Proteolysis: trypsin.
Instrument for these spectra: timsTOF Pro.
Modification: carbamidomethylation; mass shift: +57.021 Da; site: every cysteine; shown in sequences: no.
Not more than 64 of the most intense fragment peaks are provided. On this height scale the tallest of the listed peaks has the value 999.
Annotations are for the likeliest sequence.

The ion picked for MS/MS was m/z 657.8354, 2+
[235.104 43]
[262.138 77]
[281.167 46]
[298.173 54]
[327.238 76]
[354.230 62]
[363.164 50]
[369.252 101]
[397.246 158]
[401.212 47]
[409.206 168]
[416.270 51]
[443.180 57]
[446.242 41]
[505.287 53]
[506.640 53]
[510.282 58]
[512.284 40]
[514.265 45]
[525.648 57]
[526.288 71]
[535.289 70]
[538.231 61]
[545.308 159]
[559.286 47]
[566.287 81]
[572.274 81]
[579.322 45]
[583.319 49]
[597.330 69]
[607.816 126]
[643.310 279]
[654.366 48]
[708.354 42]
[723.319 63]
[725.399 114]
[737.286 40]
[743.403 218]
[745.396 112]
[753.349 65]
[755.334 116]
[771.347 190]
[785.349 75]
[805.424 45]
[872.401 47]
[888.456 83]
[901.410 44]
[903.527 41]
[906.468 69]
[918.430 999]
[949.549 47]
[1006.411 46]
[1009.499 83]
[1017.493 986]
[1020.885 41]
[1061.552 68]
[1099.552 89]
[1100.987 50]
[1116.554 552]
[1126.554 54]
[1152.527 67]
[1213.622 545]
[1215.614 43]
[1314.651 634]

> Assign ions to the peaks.
235.10 [int. AY]; 262.14 [y2]; 298.17 [b3]; 363.16 [int. QAY]; 397.25 [b4]; 409.21 [y3]; 572.27 [y4]; 643.31 [y5]; 654.37 [b6-H2O]; 725.40 [b7-H2O]; 743.40 [b7]; 753.35 [y6-H2O]; 888.46 [b8-H2O]; 901.41 [y7-NH3]; 906.47 [b8]; 918.43 [y7]; 1017.49 [y8]; 1099.55 [y9-NH3]; 1116.55 [y9]; 1213.62 [y10]

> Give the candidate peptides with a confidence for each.
* TPVVFQAYFDK 0.99

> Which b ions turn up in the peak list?
b3, b4, b7 and b8.

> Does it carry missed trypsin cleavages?
No.

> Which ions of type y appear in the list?
y2, y3, y4, y5, y7, y8, y9 and y10.